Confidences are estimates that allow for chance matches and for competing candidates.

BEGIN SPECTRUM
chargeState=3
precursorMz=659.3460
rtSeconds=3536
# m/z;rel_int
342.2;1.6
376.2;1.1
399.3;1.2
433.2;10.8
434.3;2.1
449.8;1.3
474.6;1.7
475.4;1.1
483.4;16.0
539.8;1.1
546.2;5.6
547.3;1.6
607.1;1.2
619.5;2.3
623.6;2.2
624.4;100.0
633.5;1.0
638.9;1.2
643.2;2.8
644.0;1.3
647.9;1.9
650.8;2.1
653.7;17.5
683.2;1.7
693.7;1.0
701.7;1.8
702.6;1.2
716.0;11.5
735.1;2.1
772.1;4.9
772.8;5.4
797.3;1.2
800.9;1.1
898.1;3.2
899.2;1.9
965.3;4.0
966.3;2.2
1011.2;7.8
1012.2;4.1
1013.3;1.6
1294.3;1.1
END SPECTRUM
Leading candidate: [TMT6plex]-AGC[Carbamidomethyl]C[Carbamidomethyl]GYIPANHLGK[TMT6plex] (confidence 0.99)
Precursor mass error: -0.6 ppm
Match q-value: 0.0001
Neutral mass: 1975.016 Da
Order taken from the database: A1-G5, P8-H11, G13-K14
Explained peaks:
- 483.4: y7++
- 716.0: b11++
- 433.2: y2+
- 1011.2: b7+
- 546.2: y3+
- 772.1: b12++
- 1012.2: b7+ isotope
- 965.3: y7+
- 898.1: b6+
- 966.3: y7+ isotope
- 434.3: y2+ isotope
- 735.1: b5+
- 899.2: b6+ isotope
- 547.3: y3+ isotope

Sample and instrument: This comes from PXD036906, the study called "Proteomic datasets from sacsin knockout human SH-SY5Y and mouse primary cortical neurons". Species: Mus musculus. The protease here was trypsin. MS/MS fragmentation: CID. Fragment tolerance: 0.5 m/z.